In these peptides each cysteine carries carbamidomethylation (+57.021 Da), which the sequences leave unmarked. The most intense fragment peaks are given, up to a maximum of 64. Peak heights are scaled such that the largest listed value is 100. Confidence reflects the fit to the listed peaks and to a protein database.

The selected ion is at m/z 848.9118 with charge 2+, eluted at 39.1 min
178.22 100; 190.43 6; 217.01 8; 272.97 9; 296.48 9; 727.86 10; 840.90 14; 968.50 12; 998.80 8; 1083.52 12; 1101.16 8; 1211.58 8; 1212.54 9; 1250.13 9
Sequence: WGK(gg)QDGGEGHVGTVR, probability 60%
Marked peaks:
y10	968.50
y11	1083.52
y12	1211.58

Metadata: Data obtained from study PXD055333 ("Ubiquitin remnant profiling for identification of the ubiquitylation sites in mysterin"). The sample was sourced from Homo sapiens. Proteins were digested with trypsin. For these measurements the instrument was Orbitrap Fusion Lumos and fragmentation was done by HCD.